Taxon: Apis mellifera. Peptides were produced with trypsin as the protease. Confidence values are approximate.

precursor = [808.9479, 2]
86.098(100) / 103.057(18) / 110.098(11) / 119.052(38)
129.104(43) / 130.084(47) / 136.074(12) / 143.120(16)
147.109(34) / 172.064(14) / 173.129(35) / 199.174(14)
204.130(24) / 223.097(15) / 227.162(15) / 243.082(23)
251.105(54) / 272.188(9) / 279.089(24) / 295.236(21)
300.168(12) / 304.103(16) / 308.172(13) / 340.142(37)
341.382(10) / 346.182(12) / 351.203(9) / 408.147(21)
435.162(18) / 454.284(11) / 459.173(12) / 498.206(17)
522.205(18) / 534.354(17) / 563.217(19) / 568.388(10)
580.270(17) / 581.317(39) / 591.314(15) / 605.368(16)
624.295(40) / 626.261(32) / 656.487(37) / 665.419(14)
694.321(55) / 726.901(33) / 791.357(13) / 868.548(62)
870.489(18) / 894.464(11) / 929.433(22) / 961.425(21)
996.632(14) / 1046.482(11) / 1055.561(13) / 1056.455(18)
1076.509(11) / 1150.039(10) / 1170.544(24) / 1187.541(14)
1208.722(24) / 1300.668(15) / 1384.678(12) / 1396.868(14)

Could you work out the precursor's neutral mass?
The neutral mass is 1615.881 Da, from (m/z − 1.00728) × 2.

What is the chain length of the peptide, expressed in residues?
Length: 14 residues.

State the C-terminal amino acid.
Residue: lysine (K).

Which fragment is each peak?
86.10: L/I immonium; 868.55: y_8; 251.11: a_2; 130.08: y_1-NH3; 129.10: y_1-H2O; 656.49: y_6; 147.11: y_1; 726.90: b_13-H2O++; 204.13: y_2; 279.09: b_2; 1170.54: b_10-NH3; 408.15: b_3; 961.43: b_8; 1056.46: b_9-H2O; 605.37: y_11++; 1300.67: b_11; 996.63: y_9; 665.42: internal PDILLL; 1187.54: b_10; 136.07: Y immonium

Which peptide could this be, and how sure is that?
* DYENVKPDILLLGK (prob. 99%)

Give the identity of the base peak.
Ion: L/I immonium. m/z: 86.098. Corresponds to the immonium ion of leucine or isoleucine.

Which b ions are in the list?
b2, b3, b8, b10 and b11.